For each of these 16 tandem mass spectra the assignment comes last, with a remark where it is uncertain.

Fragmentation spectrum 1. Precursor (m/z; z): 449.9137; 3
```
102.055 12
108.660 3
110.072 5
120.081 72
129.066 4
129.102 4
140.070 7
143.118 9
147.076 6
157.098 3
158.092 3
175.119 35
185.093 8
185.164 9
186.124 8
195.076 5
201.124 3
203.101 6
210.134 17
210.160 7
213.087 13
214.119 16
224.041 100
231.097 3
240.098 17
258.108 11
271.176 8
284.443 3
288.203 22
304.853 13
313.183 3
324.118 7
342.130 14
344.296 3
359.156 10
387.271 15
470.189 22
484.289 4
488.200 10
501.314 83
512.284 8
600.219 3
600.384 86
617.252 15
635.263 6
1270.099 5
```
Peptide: ETEQFIVNVLR
Match probability: 0.99
What each peak is:
a1	102.055
Imm-F	120.081
y1-NH3	158.092
y1	175.119
internal VN-CO	186.124
a2	203.101
b2-H2O	213.087
internal VN	214.119
b2	231.097
internal EQ-H2O	240.098
internal EQ	258.108
y2-NH3	271.176
y2	288.203
b3-H2O	342.130
internal TEQ	359.156
y3	387.271
b4-H2O	470.189
y4-NH3	484.289
b4	488.200
y4	501.314
y5	600.384
b5-H2O	617.252
b5	635.263

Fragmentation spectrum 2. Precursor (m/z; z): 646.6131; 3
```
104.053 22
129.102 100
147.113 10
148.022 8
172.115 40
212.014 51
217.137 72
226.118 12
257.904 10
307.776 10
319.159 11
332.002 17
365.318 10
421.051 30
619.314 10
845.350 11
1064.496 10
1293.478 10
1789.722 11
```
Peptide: MLSADKGDFQYTM(+15.99)DGDK
Match probability: 0.50
Alternative assignments: M(+15.99)LSADKGDFQYTMDGDK (prob. 0.10); something else (prob. 0.40)
What each peak is (top candidate):
Imm-M	104.053
y1-H2O	129.102
y1	147.113
a2	217.137
y3	319.159
y7	845.350

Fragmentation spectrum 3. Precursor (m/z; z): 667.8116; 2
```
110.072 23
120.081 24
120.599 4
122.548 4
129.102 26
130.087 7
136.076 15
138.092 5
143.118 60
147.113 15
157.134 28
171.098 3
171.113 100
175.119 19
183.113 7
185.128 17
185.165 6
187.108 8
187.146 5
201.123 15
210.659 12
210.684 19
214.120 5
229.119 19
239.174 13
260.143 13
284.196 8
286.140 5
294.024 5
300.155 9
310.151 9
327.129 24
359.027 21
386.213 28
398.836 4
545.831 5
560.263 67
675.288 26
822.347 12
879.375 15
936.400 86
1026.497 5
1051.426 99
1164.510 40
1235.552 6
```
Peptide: VALDGGFDC[+71.0371]PNR
Match probability: 0.90
What each peak is:
Imm-F	120.081
a2	143.118
internal AL-CO	157.134
b2	171.113
y1	175.119
internal AL	185.128
internal LD-CO	201.123
internal LD	229.119
b3	284.196
internal LDG	286.140
internal ALD	300.155
y3	386.213
y4	560.263
y5	675.288
y6	822.347
y7	879.375
y8	936.400
y9	1051.426
y10	1164.510
y11	1235.552

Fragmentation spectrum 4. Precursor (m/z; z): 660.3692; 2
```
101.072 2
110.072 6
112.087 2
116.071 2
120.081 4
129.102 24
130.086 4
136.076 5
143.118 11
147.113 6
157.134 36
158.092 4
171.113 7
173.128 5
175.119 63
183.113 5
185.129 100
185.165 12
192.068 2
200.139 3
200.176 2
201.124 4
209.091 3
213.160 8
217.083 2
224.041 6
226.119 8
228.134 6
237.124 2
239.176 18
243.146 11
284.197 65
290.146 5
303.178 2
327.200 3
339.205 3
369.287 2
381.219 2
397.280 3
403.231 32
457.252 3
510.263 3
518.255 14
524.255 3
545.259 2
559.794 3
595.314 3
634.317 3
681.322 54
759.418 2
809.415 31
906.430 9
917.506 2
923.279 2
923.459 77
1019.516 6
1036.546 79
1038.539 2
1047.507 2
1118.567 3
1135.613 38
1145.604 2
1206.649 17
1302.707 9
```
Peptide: LAVLNKYDIDR
Match probability: 0.99
What each peak is:
Imm-R-NH3	112.087
Imm-Y	136.076
internal AV-CO	143.118
a2	157.134
y1-NH3	158.092
internal AV	171.113
y1	175.119
b2	185.129
internal VL-CO	185.165
internal LN-CO	200.139
internal VL	213.160
internal LN	228.134
internal NK	243.146
b3	284.197
y2	290.146
a4	369.287
b4	397.280
y3	403.231
y8-NH3(2+)	510.263
y4	518.255
y9-NH3(2+)	559.794
y10-NH3(2+)	595.314
y5	681.322
y6	809.415
y7-NH3	906.430
b8	917.506
y7	923.459
y8-NH3	1019.516
y8	1036.546
y9	1135.613
y10	1206.649

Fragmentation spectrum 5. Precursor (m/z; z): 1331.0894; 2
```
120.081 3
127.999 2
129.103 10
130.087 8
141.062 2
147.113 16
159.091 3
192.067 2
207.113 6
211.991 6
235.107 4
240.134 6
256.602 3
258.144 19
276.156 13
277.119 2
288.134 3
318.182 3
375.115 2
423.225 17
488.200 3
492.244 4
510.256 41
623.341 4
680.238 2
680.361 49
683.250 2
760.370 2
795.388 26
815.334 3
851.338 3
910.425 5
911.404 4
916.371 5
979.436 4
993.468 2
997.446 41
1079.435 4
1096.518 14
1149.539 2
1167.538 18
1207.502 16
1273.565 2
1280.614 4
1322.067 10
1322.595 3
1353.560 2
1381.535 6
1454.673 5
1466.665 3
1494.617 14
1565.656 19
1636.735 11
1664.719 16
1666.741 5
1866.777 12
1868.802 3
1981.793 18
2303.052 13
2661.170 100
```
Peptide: DQDGNRETYQC[+71.0371]LAVSDDGLSFEK
Match probability: 0.90
What each peak is:
Imm-F	120.081
y1-H2O	129.103
y1-NH3	130.087
y1	147.113
internal SF-CO	207.113
internal SF	235.107
y2-H2O	258.144
y2	276.156
internal FE	277.119
internal SDDG	375.115
y3	423.225
y4-H2O	492.244
y4	510.256
y5	623.341
y6	680.361
y7	795.388
b7	815.334
y8	910.425
b8	916.371
y9-H2O	979.436
y9	997.446
b9	1079.435
y10	1096.518
y11-H2O	1149.539
y11	1167.538
b10	1207.502
y22(2+)	1273.565
y12	1280.614
prec-H2O(2+)	1322.067
prec-NH3(2+)	1322.595
b11	1381.535
y13	1454.673
b12	1494.617
b13	1565.656
a14	1636.735
b14	1664.719
b16	1866.777
b17	1981.793
y20	2303.052
prec	2661.170

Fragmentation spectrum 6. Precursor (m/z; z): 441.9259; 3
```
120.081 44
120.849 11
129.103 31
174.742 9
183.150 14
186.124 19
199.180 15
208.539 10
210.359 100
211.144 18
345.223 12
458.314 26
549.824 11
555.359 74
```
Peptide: LAEELNVPLLGR
Match probability: 0.90
What each peak is:
y3	345.223
y4	458.314
y5	555.359

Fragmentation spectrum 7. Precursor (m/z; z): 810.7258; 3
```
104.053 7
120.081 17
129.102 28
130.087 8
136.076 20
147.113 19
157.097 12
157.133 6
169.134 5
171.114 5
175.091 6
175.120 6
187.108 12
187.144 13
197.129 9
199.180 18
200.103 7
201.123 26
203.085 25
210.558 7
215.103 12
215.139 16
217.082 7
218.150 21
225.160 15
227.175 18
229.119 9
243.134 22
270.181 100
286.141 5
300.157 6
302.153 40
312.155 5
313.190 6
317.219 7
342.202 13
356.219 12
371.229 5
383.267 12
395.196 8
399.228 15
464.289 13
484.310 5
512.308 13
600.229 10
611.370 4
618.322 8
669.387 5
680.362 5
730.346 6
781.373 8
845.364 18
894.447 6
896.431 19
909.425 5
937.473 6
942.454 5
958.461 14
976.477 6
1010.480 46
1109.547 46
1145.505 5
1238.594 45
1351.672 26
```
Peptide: MAVMPNDTGDLLTLLDATYTM(+15.99)K
Match probability: 0.90
What each peak is:
Imm-M	104.053
y1-H2O	129.102
y1-NH3	130.087
Imm-Y	136.076
y1	147.113
a2	175.091
b2	203.085
b3	302.153
y3	395.196
y6	730.346
y7-CH4SO	781.373
y7	845.364
y17-NH3(2+)	942.454
y8	958.461
b11	1145.505

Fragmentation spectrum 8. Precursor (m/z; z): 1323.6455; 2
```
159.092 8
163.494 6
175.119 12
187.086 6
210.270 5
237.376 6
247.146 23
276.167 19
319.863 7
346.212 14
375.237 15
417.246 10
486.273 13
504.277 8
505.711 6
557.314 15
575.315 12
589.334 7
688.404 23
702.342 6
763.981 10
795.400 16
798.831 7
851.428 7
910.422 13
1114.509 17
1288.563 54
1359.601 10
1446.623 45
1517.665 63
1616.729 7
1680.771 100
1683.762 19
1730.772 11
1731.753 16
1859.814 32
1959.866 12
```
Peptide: FVVASALVENVASAC[+71.0371]GFDQYEVTR
Match probability: 0.90
What each peak is:
y1	175.119
b2	247.146
y2	276.167
b3	346.212
y3	375.237
b4	417.246
b5-H2O	486.273
b5	504.277
b6-H2O	557.314
b6	575.315
b7	688.404
y6	795.400
y7	910.422
y9	1114.509
y10	1288.563
y11	1359.601
y12	1446.623
y13	1517.665
y14	1616.729
y15	1730.772
y16	1859.814

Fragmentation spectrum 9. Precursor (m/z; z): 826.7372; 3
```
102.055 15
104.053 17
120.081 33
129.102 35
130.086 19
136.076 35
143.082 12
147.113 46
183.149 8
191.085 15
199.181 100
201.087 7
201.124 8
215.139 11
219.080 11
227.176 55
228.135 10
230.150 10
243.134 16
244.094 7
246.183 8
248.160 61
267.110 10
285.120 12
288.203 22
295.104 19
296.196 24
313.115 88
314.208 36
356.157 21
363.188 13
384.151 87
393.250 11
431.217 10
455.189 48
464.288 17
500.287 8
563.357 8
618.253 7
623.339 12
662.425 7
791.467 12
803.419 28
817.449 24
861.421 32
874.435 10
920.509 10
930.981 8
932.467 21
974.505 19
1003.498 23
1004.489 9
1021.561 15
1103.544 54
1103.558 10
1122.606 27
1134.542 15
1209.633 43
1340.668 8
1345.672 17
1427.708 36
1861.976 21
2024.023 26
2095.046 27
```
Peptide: (-17.03)-QGSGAAYLNIFHRDINDFLDTK
Match probability: 0.90
What each peak is:
Imm-F	120.081
y1-H2O	129.102
y1-NH3	130.086
Imm-Y	136.076
internal AA	143.082
y1	147.113
internal LN	228.135
y2-H2O	230.150
y2	248.160
a4	285.120
b4-H2O	295.104
b4	313.115
a5	356.157
y3	363.188
b5	384.151
b6	455.189
b7	618.253
y5	623.339
y14(2+)	874.435
y15(2+)	930.981
y19-NH3(2+)	1103.544
y16	2024.023
y17	2095.046

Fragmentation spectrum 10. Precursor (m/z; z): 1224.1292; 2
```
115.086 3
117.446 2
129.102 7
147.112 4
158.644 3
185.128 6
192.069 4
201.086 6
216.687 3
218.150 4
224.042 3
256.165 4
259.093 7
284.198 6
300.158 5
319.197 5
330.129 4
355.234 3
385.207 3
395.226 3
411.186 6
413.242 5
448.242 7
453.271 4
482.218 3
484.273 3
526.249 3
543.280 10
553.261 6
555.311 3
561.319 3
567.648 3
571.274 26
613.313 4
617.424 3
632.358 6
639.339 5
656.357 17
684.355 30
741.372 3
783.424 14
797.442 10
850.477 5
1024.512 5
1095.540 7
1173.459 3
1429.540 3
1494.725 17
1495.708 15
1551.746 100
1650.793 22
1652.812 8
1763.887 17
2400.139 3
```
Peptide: LAAEEGILVGPSSGAAC[+71.0371]FAAIETAK
Match probability: 0.90
What each peak is:
y1-H2O	129.102
y1	147.112
b2	185.128
internal AE	201.086
y2	218.150
b3	256.165
internal EE	259.093
internal GIL	284.198
internal EGI	300.158
y3	319.197
internal AEE	330.129
b4	385.207
internal EGIL	413.242
y4	448.242
a6	543.280
b6-H2O	553.261
y5	561.319
b6	571.274
y6	632.358
a7	656.357
b7	684.355
b8	797.442
y8	850.477
y9	1024.512
y10	1095.540
y15	1494.725
y16	1551.746
y17	1650.793
y18	1763.887

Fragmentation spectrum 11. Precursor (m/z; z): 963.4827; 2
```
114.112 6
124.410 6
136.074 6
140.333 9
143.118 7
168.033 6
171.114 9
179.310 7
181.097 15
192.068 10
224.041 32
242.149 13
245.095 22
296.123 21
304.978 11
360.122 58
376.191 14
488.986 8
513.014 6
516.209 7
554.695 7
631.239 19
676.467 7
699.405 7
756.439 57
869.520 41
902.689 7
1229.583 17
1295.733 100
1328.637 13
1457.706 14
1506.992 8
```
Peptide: VGDPM(+15.99)DPDTIIGPLINSR
Match probability: 0.90
What each peak is:
internal IG-CO	143.118
internal IG	171.114
internal PM(+15.99)	245.095
internal DPM(+15.99)	360.122
y3	376.191
b5	516.209
b6	631.239
y6	699.405
y7	756.439
y8	869.520
y12	1295.733

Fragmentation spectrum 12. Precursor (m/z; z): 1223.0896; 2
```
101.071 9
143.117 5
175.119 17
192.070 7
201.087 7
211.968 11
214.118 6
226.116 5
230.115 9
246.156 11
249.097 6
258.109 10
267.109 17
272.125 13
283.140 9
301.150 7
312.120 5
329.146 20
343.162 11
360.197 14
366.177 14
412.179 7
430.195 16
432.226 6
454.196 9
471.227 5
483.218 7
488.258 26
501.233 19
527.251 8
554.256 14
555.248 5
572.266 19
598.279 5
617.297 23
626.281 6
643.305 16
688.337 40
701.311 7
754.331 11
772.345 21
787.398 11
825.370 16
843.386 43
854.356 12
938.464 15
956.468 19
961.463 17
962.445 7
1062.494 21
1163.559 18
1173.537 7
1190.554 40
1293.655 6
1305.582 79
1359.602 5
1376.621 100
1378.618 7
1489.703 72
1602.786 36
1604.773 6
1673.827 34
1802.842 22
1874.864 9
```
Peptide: ATQEAAAEALLADQTC[+71.0371]VAEQNAR
Match probability: 0.90
What each peak is:
Imm-Q	101.071
y1	175.119
internal EA	201.087
internal AAA	214.118
internal TQ	230.115
y2	246.156
internal QE	258.109
internal EAA	272.125
b3-H2O	283.140
b3	301.150
internal QEA	329.146
internal EAAA	343.162
y3	360.197
b4-H2O	412.179
b4	430.195
y4-NH3	471.227
b5-H2O	483.218
y4	488.258
b5	501.233
b6-H2O	554.256
b6-NH3	555.248
b6	572.266
y5	617.297
b7-NH3	626.281
b7	643.305
y6	688.337
b8-H2O	754.331
b8	772.345
y7	787.398
b9-H2O	825.370
b9	843.386
b10-H2O	938.464
b10	956.468
y8	961.463
y9	1062.494
y10-NH3	1173.537
y10	1190.554
y11	1305.582
y12-NH3	1359.602
y12	1376.621
y13	1489.703
y14	1602.786
y15	1673.827

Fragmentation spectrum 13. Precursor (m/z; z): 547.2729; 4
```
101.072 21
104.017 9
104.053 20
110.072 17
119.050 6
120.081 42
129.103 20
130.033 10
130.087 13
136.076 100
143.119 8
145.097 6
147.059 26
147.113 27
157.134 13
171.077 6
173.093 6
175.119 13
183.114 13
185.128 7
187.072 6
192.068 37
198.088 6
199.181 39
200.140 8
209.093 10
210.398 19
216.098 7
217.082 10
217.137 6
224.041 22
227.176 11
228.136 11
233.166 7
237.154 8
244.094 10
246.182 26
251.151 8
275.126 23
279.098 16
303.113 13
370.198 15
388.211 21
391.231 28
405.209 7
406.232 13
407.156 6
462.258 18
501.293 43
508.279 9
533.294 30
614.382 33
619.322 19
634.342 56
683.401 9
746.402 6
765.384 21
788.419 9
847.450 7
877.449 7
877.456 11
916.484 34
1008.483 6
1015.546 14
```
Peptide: HHLIIC[+71.0371]QVYDQMTASEVK
Match probability: 0.90
What each peak is:
Imm-Q	101.072
Imm-M	104.053
Imm-H	110.072
y1-H2O	129.103
y1-NH3	130.087
Imm-Y	136.076
internal TA-CO	145.097
y1	147.113
internal TA	173.093
internal LI-CO	199.181
internal QV-CO	200.140
internal DQ-CO	216.098
internal SE	217.082
internal LI	227.176
internal QV	228.136
internal DQ	244.094
y2	246.182
b4(2+)	251.151
b2	275.126
internal YD	279.098
internal C[+71.0371]Q	303.113
b3-H2O	370.198
b3	388.211
internal YDQ	407.156
y4	462.258
b4	501.293
b8(2+)	508.279
y5	533.294
b5	614.382
y6	634.342
y7	765.384
b6	788.419
b7	916.484
b8	1015.546

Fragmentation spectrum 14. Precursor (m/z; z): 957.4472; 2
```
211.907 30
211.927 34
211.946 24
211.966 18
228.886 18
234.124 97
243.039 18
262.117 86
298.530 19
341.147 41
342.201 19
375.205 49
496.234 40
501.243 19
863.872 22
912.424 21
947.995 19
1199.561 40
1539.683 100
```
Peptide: NFLPGADC[+71.0371]LSTIDC[+71.0371]FR
Match probability: 0.90
What each peak is:
a2	234.124
b2	262.117
internal PGAD	341.147
b3	375.205
y3	496.234
y7	912.424
y9	1199.561
y13	1539.683

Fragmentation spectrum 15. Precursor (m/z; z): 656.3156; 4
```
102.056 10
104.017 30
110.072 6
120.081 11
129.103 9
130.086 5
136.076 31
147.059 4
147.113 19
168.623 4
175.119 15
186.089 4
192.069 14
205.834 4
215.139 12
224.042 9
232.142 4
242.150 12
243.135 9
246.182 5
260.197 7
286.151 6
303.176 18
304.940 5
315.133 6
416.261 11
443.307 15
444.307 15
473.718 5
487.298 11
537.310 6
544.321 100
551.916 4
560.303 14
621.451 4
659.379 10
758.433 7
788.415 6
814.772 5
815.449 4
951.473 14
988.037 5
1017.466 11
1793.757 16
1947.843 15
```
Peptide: M(+15.99)YGHTEFINHYGPTEATIGAIAGR
Match probability: 0.90
What each peak is:
Imm-E	102.056
Imm-H	110.072
Imm-F	120.081
Imm-Y	136.076
y1	175.119
internal TI	215.139
y2	232.142
internal IGA	242.150
y3-NH3	286.151
y3	303.176
y4	416.261
y5	487.298
y6	544.321
b15	1793.757
b17-H2O	1947.843

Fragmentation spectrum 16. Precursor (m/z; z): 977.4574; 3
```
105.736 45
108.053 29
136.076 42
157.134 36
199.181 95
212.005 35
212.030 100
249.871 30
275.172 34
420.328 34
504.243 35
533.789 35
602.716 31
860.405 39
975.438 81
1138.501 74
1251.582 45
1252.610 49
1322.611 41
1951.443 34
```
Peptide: IINQSNHHSEGDYIALYDEQVNDQK
Match probability: 0.90
What each peak is:
Imm-Y	136.076
a2	199.181
y2	275.172
y4	504.243
y7	860.405
y8	975.438
y9	1138.501
y10	1251.582
y11	1322.611

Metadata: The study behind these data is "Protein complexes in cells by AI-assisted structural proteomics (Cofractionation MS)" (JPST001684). Derived from Bacillus subtilis subsp. subtilis str. 168. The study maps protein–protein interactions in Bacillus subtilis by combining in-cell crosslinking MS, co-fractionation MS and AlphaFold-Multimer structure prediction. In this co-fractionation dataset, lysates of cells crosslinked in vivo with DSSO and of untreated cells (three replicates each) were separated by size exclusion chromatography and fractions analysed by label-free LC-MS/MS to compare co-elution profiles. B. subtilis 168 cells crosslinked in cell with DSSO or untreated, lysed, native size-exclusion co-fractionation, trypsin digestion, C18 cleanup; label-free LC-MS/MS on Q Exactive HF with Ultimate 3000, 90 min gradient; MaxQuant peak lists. The peptides come from proteins digested with trypsin.